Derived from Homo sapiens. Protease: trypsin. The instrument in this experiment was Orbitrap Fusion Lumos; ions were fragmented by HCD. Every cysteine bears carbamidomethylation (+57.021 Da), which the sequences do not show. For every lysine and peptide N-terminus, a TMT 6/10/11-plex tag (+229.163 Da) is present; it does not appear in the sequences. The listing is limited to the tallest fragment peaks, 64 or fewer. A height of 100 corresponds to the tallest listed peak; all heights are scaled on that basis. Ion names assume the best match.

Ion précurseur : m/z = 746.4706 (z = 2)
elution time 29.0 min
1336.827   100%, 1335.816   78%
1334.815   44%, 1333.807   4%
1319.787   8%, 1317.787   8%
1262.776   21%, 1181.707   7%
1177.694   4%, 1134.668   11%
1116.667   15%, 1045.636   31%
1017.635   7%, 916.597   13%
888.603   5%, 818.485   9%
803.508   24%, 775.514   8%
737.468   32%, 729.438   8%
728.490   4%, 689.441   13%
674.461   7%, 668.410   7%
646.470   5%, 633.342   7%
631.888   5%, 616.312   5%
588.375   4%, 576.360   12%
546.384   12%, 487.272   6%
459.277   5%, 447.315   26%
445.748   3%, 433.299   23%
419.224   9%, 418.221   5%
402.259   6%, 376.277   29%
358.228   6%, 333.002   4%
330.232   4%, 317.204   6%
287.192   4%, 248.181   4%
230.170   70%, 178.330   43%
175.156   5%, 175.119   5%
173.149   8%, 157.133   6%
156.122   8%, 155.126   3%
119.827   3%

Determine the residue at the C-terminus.
Lysine (K)

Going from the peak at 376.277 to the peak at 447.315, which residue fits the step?
For a gap of 71.038, the match is alanine (A), with residue mass 71.037.

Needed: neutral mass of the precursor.
Evaluating 2 × (m/z − 1.00728) gives 1490.927 Da.

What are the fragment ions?
- 376.277: y(1)
- 447.315: y(2)
- 576.360: y(3)
- 689.441: y(4)
- 818.485: y(5)
- 588.375: y(6)++
- 317.204: b(1)
- 674.461: b(2)
- 803.508: b(3)
- 916.597: b(4)
- 1045.636: b(5)
- 1116.667: b(6)
- 646.470: a(2)
- 775.514: a(3)
- 1017.635: a(5)
- 737.468: precursor-H2O++
- 729.438: internal-KEIE
- 230.170: intact tag

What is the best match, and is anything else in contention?
1. SKEIEAK 0.85
2. SKELEAK 0.10
The sequence fits with Ile and with Leu.

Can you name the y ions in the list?
y1, y2, y3, y4, y5 and y6.